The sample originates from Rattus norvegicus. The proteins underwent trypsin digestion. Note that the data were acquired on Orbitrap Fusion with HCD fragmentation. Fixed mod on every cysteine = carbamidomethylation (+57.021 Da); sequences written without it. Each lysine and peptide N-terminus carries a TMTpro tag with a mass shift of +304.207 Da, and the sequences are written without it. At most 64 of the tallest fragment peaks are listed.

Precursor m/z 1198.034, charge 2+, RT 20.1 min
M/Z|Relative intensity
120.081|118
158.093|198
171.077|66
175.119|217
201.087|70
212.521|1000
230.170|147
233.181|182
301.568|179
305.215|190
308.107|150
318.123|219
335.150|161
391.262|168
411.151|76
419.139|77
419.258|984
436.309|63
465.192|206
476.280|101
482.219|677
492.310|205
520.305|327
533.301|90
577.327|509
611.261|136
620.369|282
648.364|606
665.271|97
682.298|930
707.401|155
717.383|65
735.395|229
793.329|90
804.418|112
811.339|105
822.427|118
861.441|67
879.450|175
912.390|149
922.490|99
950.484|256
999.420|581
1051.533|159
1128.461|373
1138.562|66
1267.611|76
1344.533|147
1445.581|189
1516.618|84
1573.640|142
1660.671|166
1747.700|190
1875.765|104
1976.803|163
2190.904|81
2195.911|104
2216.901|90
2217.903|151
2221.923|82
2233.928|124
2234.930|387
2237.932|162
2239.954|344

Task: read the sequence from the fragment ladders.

The precursor at m/z 1198.034 with charge 2+ has a neutral mass of 2394.053 Da.

Start at 19.018 (water plus a proton) and follow the y series from the C-terminus:
y1 175.119: +156.101 = R
y2 335.150: +160.031 = C(+57.02)
y3 482.219: +147.069 = F
y4 611.261: +129.042 = E
y5 682.298: +71.037 = A
y6 811.339: +129.041 = E
y7 912.390: +101.051 = T
y8 999.420: +87.030 = S
y9 1128.461: +129.041 = E
y11 1344.533: +216.072 = a gap that could be D + T, or E + S
y12 1445.581: +101.048 = T
y13 1516.618: +71.037 = A
y14 1573.640: +57.022 = G
y15 1660.671: +87.031 = S
y16 1747.700: +87.029 = S
y? 1875.765: +128.065 = a gap that could be Q, or A + G
y? 1976.803: +101.038 = T
The whole peptide (MH+) lies 418.26 above the last y ion, matching N with the terminal +304.21

We read the b series from the N-terminus, starting from a proton (1.007):
b1 419.258: +418.251 = N with the terminal +304.21
b2 520.305: +101.047 = T
b3 577.327: +57.022 = G
b4 648.364: +71.037 = A
b5 735.395: +87.031 = S
b6 822.427: +87.032 = S
b7 879.450: +57.023 = G
b8 950.484: +71.034 = A
b9 1051.533: +101.049 = T
b10 1138.562: +87.029 = S
b11 1267.611: +129.049 = E

The peptide in the match is NTGASSGATSEESTEAEFCR, at 2394.057 Da by calculation.

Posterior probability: 99%
Fragment assignments: 120.081 Imm-F, 158.093 y1-NH3, 175.119 y1, 201.087 int(EA), 305.215 cleaved tag, 308.107 int(FC), 318.123 y2-NH3, 335.150 y2, 391.262 a1, 419.258 b1, 465.192 y3-NH3, 482.219 y3, 492.310 a2, 520.305 b2, 577.327 b3, 611.261 y4, 620.369 a4, 648.364 b4, 665.271 y5-NH3, 682.298 y5, 707.401 a5, 717.383 b5-H2O, 735.395 b5, 793.329 y6-H2O, 804.418 b6-H2O, 811.339 y6, 822.427 b6, 861.441 b7-H2O, 879.450 b7, 912.390 y7, 922.490 a8, 950.484 b8, 999.420 y8, 1051.533 b9, 1128.461 y9, 1138.562 b10, 1267.611 b11, 1344.533 y11, 1445.581 y12, 1516.618 y13, 1573.640 y14, 1660.671 y15, 1747.700 y16, 1875.765 y18, 1976.803 y19